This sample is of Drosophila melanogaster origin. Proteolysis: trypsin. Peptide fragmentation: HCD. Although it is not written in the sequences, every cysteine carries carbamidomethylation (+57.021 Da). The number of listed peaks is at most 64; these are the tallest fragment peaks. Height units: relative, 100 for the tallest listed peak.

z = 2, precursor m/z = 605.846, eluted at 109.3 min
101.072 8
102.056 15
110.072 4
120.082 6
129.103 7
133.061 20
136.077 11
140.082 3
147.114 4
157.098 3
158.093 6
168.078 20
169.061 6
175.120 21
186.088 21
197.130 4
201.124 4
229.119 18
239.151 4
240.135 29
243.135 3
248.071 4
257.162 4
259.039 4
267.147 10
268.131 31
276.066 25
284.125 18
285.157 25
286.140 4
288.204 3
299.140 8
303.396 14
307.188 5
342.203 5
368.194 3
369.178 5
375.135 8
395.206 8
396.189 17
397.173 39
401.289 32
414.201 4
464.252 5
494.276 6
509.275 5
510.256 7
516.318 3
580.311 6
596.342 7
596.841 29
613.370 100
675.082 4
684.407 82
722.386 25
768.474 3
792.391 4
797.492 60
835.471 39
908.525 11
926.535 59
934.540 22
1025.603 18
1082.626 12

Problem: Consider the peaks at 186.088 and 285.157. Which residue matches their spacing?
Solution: Here the gap is 99.069, a match for valine (V) with its residue mass of 99.068.

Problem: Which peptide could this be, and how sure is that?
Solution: QGVELAPDLLR (confidence 0.99)

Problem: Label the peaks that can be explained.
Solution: 613.370: y5+, 684.407: y6+, 797.492: y7+, 926.535: y8+, 397.173: b4-NH3+, 401.289: y3+, 268.131: b3-NH3+, 596.841: precursor-H2O++, 285.157: b3+, 175.120: y1+, 186.088: b2+, 168.078: b2-H2O+, 1025.603: y9+, 229.119: internal VE, 284.125: internal APD, 396.189: b4-H2O+, 102.056: immonium E, 1082.626: y10+, 908.525: y8-H2O+, 267.147: b3-H2O+, 101.072: a1+, 129.103: internal GV-CO, 510.256: b5-NH3+, 596.342: y5-NH3+, 169.061: b2-NH3+, 580.311: b6-H2O+, 158.093: a2+, 509.275: b5-H2O+, 307.188: y5++, 342.203: internal VEL, 201.124: internal VE-CO, 414.201: b4+, 792.391: b8-H2O+, 257.162: a3+, 286.140: internal GVE, 157.098: internal GV, 243.135: internal EL, 516.318: y4+, 288.204: y2+
Probable co-eluting peptide: DCVIDLVGYR (2+, m/z 605.30): 276.066: b2+, 375.135: b3+, 395.206: y3+, 494.276: y4+, 722.386: y6+, 835.471: y7+, 934.540: y8+